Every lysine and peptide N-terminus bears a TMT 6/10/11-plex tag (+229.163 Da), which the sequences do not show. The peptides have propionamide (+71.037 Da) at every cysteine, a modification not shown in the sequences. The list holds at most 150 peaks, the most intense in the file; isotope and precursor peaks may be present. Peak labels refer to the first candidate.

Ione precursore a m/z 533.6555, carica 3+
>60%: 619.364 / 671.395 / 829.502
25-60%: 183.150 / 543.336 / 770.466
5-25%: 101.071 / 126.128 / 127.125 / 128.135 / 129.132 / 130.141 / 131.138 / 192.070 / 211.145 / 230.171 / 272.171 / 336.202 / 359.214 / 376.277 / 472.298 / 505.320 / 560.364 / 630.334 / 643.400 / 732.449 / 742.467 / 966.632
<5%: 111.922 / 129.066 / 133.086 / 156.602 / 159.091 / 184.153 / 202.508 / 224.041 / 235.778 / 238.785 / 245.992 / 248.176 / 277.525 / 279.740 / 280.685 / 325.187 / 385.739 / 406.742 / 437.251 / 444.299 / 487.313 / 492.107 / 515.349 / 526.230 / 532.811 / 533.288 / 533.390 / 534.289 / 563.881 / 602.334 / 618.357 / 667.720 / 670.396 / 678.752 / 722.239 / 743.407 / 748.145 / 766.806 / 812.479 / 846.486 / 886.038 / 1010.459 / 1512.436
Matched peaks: 671.395 = b4, 829.502 = y5, 619.364 = y3, 770.466 = b5, 543.336 = b3, 183.150 = internal-PI-CO, 732.449 = y4, 376.277 = y1, 472.298 = b2, 505.320 = y2, 131.138 = reporter, 643.400 = a4, 101.071 = imm. Q, 211.145 = internal-PI, 129.132 = reporter, 130.141 = reporter, 127.125 = reporter, 742.467 = a5, 230.171 = tag ion, 128.135 = reporter, 126.128 = reporter, 359.214 = b1, 325.187 = internal-QVP, 406.742 = y5-NH3²⁺, 812.479 = y5-NH3, 602.334 = y3-NH3, 444.299 = a2, 184.153 = internal-PI-CO 13C, 487.313 = y2-H2O
Leading candidate: ELAQVPINEK (prob. 99%)
Mods: only the fixed ones; Calculated monoisotopic mass: 1597.9445 Da; Share of listed intensity explained: 81%; Protein: High affinity cAMP-specific and IBMX-insensitive 3',5'-cyclic phosphodiesterase 8A (Pde8a, O88502); Protein positions: 255-264; Measured neutral mass: 1597.945 Da

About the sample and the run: The sample was obtained from Mus musculus. The sample: material: brain myelin; mixed conditions: wild type and FA2H knockout at 6, 13 and 17 months. enzyme=trypsin. Acquired on LTQ Orbitrap Velos. Processing: isotope clusters collapsed and converted to charge 1; other peaks left as measured.